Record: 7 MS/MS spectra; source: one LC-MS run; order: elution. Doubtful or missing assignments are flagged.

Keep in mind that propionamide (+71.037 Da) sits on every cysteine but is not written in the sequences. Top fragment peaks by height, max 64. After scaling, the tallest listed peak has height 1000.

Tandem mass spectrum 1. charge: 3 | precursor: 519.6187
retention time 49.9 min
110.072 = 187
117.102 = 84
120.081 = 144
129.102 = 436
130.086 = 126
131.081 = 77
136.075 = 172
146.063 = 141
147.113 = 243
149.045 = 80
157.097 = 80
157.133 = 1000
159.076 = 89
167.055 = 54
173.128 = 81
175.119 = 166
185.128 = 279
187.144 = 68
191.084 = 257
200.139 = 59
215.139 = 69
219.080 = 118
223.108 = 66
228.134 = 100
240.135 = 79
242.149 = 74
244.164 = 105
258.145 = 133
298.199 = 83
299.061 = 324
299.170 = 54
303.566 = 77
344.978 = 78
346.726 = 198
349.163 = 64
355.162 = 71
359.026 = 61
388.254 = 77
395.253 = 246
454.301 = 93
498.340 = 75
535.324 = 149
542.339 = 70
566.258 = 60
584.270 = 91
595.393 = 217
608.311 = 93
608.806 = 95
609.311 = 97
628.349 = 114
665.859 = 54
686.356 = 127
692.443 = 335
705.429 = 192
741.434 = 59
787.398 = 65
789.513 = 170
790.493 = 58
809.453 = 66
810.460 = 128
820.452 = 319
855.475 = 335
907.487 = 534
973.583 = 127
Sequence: ASEGPAAPSPPPPLLR (0.90)
Modifications: none | Elemental formula: C70H113N19O21 | Intensity explained: 20% | Bond coverage: 7 of 15 | Peptide ends: one end was not made by the enzyme
Fragment matches: y6+ 692.443; y7++ 395.253; y5+ 595.393; y6++ 346.726; y1+ 175.119; y9+ 973.583; b7+ 584.270; b2+ 159.076; y5++ 298.199; internal PAA 240.135; a2+ 131.081; y4+ 498.340; internal EGPA 355.162; b7-H2O+ 566.258

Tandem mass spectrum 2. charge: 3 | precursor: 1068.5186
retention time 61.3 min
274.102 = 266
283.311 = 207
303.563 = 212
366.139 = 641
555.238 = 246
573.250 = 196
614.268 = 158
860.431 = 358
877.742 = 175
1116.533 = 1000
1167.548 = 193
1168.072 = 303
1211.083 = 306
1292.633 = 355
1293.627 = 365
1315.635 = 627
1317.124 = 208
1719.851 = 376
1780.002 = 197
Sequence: EGLSGEPLSTPSGAAEPTAGTPDDKLDADYIK picked at isotope +1 (0.60)
Fragment matches: y22++ 1116.533; y26++ 1315.635; y16+ 1719.851; y11+ isotope 1293.627; y16++ 860.431; y11+ 1292.633; internal SGE 274.102; b6-H2O+ 555.238; b6+ 573.250

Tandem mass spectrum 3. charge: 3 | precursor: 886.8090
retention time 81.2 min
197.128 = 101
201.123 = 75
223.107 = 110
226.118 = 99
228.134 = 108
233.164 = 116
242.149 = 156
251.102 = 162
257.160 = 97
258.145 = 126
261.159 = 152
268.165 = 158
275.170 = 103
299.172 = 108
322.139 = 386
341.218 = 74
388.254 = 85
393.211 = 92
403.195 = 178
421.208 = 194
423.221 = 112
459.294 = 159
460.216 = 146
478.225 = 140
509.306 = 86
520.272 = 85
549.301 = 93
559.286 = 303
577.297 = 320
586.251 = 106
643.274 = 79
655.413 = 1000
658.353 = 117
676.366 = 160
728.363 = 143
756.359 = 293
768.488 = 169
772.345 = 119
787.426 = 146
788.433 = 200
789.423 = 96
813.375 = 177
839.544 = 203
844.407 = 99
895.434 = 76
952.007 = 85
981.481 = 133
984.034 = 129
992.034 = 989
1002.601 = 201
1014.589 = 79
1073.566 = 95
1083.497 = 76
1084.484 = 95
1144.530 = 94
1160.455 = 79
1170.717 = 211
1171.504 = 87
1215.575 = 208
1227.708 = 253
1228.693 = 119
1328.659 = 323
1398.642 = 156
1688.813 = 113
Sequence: SYAVVGVP[+15.9949]PDIM[+15.9949]GIGPAYAIPVALQK (0.45) / SYAVVGVPP[+15.9949]DIM[+15.9949]GIGPAYAIPVALQK (0.25)
Too few site-determining ions to place the modification firmly.
Fragment matches (best match): y6+ 655.413; y19++ 992.034; b3+ 322.139; b6+ 577.297; b6-H2O+ 559.286; y12+ 1227.708; y8+ 839.544; y9+ 1002.601; b4+ 421.208; b4-H2O+ 403.195; y7+ 768.488; b2+ 251.102; b7+ 676.366; y4+ 459.294; internal IGP 268.165; internal LQ 242.149; y2-NH3+ 258.145; b7-H2O+ 658.353; a2+ 223.107; internal GIG 228.134; internal P[+15.9949]PDIM[+15.9949] 586.251; y2+ 275.170; internal PV 197.128; internal GPA 226.118; y2-H2O+ 257.160; a6+ 549.301; a4+ 393.211; internal PVALQ 509.306; b5+ 520.272; y3+ 388.254; internal P[+15.9949]PDIM[+15.9949]G 643.274

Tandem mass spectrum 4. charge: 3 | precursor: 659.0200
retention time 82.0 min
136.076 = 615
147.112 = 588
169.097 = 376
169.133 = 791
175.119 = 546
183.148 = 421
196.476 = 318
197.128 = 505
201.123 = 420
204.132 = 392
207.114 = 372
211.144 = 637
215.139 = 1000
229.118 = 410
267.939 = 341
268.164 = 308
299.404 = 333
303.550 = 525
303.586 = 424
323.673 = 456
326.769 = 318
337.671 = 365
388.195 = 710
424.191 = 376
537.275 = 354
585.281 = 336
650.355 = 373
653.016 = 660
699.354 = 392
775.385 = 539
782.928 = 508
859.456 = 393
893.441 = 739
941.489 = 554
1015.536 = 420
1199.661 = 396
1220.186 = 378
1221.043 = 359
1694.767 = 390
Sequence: HSAQIHTPVAIMELEIGK picked at isotope +1 (0.75)
Fragment matches: b7++ 388.195; p-NH3+++ 653.016; y1+ 147.112; b7+ 775.385; y11+ 1199.661; b13-H2O++ 699.354; y2+ 204.132; b4+ 424.191; b6++ 337.671; b5+ 537.275; internal PVA 268.164

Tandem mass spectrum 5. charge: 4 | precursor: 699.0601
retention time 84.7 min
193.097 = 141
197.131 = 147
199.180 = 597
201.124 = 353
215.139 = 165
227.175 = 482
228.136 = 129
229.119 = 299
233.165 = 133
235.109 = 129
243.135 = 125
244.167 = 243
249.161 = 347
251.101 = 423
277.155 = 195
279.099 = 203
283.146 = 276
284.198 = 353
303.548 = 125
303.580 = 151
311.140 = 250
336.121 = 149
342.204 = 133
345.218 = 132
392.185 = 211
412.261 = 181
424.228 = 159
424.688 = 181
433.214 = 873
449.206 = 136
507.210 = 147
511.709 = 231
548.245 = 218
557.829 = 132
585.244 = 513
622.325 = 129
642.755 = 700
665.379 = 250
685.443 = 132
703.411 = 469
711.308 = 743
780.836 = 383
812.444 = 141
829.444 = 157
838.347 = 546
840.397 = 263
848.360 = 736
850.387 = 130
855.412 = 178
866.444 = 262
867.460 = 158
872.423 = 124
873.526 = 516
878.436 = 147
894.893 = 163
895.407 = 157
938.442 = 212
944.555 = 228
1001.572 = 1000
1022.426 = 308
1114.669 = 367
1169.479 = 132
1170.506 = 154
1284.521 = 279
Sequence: LLYFMDGYLDYLDFCHYDGSNR picked at isotope +2 (0.99)
Modifications: only the fixed ones | Elemental formula: C128H175N29O38S2 | Intensity explained: 59% | Bond coverage: 12 of 21
Fragment matches: y4+ 433.214; y6+ 711.308; y7+ 848.360; y10++ 642.755; a2+ 199.180; y13++ 838.347; y9++ 585.244; b2+ 227.175; internal DY-CO 251.101; y12++ 780.836; internal LD-CO 201.124; internal LY-CO 249.161; y8+ 1022.426; internal LD 229.119; y10+ 1284.521; internal YF-CO 283.146; b7+ 840.397; internal YF 311.140; y8++ 511.709; y5+ 548.245; internal YLD 392.185; internal DY 279.099; internal LY 277.155; y7++ 424.688; y14++ 894.893; internal LYF 424.228; internal DGY 336.121; internal DYLD 507.210; internal DGYL 449.206; y9+ 1169.479

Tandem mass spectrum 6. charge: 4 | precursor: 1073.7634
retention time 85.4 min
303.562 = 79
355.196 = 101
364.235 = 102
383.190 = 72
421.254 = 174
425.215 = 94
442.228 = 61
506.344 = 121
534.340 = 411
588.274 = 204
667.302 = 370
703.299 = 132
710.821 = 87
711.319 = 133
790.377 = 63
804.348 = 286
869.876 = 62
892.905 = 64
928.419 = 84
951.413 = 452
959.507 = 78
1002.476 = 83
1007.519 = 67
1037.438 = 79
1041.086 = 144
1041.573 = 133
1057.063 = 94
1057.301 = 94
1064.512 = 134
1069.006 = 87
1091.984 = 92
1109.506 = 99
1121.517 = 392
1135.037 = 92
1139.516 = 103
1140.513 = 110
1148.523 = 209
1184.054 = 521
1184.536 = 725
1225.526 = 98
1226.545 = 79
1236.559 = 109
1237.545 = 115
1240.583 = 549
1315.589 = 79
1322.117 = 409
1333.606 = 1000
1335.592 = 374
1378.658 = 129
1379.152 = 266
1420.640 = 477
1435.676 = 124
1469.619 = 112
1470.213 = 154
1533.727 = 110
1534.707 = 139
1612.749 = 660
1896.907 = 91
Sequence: VYYSAGPKDEDQDYIVDHSIAIYLLSPDGLFTDYYSR picked at isotope +3 (0.90)
Modifications: none | Elemental formula: C197H282N44O64 | Intensity explained: 61% | Bond coverage: 17 of 36
Fragment matches: y11+ 1333.606; b22++ 1240.583; b21++ 1184.054; y12+ 1420.640; y7+ 951.413; b23++ 1322.117; y9+ 1121.517; b12-H2O+ 1335.592; y11++ 667.302; y6+ 804.348; b24++ isotope 1379.152; b20++ 1148.523; y4+ 588.274; b26-NH3++ 1470.213; y8+ 1064.512; y12++ isotope 711.319; y5+ 703.299; b24++ 1378.658; y13+ 1533.727; y10+ 1236.559; b20-H2O++ 1139.516; b11+ 1225.526; y3+ 425.215; b19++ 1091.984; y12++ 710.821; y11-H2O+ 1315.589; internal PDGL 383.190

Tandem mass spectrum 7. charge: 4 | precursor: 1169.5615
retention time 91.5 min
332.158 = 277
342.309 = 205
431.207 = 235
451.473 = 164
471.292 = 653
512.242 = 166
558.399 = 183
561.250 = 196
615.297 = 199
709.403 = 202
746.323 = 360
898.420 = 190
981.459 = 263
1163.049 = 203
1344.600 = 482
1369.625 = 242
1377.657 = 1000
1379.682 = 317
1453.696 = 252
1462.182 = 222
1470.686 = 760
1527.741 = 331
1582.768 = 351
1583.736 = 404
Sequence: TTFFGGSSLSMIDYLIWPWFEWLEALELNECVDHTPNLK picked at isotope +2 (0.55)
Fragment matches: y22++ 1377.657; y23++ 1470.686; y4+ 471.292; b13+ 1344.600; internal PWFEW 746.323; y13+ 1582.768; b3-H2O+ 332.158; y12+ 1453.696; internal PWF 431.207; y23-NH3++ 1462.182; y6+ 709.403; b9+ 898.420

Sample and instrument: Sample species: Bos taurus. Recorded for this sample: strain: German Holstein; material: kidney cortex and medulla; medium: total mixed ration, 15% crude protein. enzyme=trypsin. The experiment used Q Exactive HF as its mass spectrometer.